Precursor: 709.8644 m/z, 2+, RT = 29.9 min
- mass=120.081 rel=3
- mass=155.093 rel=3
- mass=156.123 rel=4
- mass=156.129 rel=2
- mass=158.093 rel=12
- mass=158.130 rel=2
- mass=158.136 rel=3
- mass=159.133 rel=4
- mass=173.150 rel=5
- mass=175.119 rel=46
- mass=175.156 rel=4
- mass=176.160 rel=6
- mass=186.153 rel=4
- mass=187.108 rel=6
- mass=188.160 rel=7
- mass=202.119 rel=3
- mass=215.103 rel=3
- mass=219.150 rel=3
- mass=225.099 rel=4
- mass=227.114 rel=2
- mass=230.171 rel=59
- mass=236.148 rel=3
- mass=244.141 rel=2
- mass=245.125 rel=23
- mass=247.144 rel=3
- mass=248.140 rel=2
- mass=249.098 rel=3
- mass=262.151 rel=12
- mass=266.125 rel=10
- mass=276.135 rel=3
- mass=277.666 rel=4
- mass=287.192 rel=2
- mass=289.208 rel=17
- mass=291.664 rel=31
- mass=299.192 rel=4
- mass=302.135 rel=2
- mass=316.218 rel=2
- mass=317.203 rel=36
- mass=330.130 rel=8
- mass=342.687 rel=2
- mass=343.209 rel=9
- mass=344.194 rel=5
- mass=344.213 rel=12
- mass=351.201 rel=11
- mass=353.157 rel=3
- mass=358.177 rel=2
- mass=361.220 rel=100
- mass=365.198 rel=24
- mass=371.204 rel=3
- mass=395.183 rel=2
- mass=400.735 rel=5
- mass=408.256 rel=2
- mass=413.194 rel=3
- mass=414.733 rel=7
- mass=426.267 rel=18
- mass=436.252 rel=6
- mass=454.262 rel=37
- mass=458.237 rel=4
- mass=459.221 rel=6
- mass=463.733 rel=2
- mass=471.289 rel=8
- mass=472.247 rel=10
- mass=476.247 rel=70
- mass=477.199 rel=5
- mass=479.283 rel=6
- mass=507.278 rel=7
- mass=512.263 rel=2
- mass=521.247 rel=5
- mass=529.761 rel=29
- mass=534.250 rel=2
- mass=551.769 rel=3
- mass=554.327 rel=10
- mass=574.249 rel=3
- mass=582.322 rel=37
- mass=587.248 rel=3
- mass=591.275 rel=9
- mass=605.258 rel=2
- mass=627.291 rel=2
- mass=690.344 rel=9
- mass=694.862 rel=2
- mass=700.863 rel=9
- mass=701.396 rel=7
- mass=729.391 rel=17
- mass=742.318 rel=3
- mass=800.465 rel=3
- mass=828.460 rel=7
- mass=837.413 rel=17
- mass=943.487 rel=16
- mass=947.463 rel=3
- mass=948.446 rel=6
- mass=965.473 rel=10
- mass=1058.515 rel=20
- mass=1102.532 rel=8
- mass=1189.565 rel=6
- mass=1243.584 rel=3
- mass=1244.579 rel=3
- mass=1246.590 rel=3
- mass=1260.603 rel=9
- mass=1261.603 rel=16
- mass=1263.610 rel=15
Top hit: [TMT6plex]-SHQFVDDVSR
Match probability: 99%
Formula: C58[13C]4H96N17[15N]O20
Matched intensity: 75%
Cleavages seen: 9 of 9
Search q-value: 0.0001
Fragment assignments: 120.081 -> imm F, 158.093 -> y1-NH3, 175.119 -> y1, 187.108 -> internal VS, 215.103 -> internal VD, 219.150 -> internal FV-CO, 230.171 -> tag ion, 244.141 -> y2-H2O, 245.125 -> y2-NH3, 247.144 -> internal FV, 248.140 -> internal QF-CO, 262.151 -> y2, 266.125 -> internal HQ, 276.135 -> internal QF, 289.208 -> a1, 302.135 -> internal DVS, 317.203 -> b1, 330.130 -> internal VDD, 343.209 -> y3-H2O, 344.194 -> y3-NH3, 361.220 -> y3, 413.194 -> internal HQF, 414.733 -> b5²⁺, 426.267 -> a2, 436.252 -> b2-H2O, 454.262 -> b2, 458.237 -> y4-H2O, 459.221 -> y4-NH3, 463.733 -> b6-NH3²⁺, 472.247 -> b6²⁺, 476.247 -> y4, 477.199 -> internal FVDD, 512.263 -> internal HQFV, 521.247 -> b7-NH3²⁺, 529.761 -> b7²⁺, 551.769 -> y9²⁺, 554.327 -> a3, 574.249 -> y5-NH3, 582.322 -> b3, 591.275 -> y5, 690.344 -> y6, 700.863 -> p-H2O²⁺, 701.396 -> a4, 729.391 -> b4, 800.465 -> a5, 828.460 -> b5, 837.413 -> y7, 943.487 -> b6, 947.463 -> y8-H2O, 948.446 -> y8-NH3, 965.473 -> y8, 1058.515 -> b7, 1102.532 -> y9

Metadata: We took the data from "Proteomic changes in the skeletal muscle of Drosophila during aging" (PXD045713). Organism: Drosophila melanogaster. Recorded for this sample: run type: fraction series; strain: w1118; material: thorax (skeletal muscle), male; mixed conditions: age 1 week and 8 weeks; fraction: 6. Digestion of the proteins employed trypsin. Instrument used: Orbitrap Fusion. Fragmentation used: HCD.